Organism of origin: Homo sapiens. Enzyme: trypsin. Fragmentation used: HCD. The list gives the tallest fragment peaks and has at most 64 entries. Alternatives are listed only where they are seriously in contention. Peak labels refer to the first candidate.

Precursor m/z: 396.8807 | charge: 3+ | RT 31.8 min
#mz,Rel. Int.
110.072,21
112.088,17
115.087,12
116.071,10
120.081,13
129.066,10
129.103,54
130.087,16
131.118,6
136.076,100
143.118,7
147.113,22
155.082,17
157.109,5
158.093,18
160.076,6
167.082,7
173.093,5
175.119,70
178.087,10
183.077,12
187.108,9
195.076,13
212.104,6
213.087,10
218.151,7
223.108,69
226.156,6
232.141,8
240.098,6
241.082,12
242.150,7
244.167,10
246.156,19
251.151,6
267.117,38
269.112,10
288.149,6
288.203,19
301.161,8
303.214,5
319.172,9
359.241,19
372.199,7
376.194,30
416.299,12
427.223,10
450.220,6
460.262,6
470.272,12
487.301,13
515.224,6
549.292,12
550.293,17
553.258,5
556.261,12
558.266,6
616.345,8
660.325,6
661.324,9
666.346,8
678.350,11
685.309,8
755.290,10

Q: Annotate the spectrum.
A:
112.088 imm. R-NH3
157.109 y1-H2O+
158.093 y1-NH3+
175.119 y1+
246.156 y2+
288.149 b2+
359.241 y3+
427.223 b3-NH3+
470.272 y4-NH3+
487.301 y4+
616.345 y5+
685.309 b5-NH3+

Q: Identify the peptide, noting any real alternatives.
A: RMREEQLAR
How sure: confident, 99%